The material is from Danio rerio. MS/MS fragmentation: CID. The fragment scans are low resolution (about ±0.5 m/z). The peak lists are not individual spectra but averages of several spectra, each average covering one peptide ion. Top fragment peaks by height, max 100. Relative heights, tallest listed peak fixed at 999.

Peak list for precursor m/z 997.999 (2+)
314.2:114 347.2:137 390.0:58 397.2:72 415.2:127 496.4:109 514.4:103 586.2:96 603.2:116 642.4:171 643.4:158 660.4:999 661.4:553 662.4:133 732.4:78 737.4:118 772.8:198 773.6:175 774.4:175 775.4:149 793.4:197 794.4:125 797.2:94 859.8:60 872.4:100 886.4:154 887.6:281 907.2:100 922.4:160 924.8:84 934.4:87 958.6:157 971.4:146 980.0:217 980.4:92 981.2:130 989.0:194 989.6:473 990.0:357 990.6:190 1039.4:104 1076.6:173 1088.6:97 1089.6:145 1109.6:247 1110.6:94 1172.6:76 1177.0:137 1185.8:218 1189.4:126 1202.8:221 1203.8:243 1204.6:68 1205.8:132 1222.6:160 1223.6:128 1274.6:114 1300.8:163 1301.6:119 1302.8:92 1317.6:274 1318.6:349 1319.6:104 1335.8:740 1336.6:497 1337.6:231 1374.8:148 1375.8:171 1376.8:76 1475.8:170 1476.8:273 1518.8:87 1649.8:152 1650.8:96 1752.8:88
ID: KDYLTGDNSDIIPTDTVK
Assignment confidence: 0.99
Theoretical neutral mass: 1993.9844 Da | Protein match: Uricase (uox, Q6DG85) | Order not shown by the fragments: D2-L4, G6-D7, S9-D10, P13-D15, T16-K18
Ion assignments: 347.2 y3 | 390.0 b3-NH3 | 642.4 y6-H2O | 660.4 y6 | 661.4 y6 M+1 | 793.4 b7 | 794.4 b7 M+1 | 886.4 y8 | 934.4 y17 2+ | 989.0 precursor-H2O 2+ | 1088.6 y10 | 1109.6 b10 | 1110.6 b10 M+1 | 1185.8 y11-NH3 | 1202.8 y11 | 1222.6 b11 | 1223.6 b11 M+1 | 1300.8 y12-NH3 | 1317.6 y12 or b12-H2O | 1318.6 b12-NH3 | 1319.6 b12-NH3 M+1 | 1335.8 b12 | 1374.8 y13 | 1475.8 y14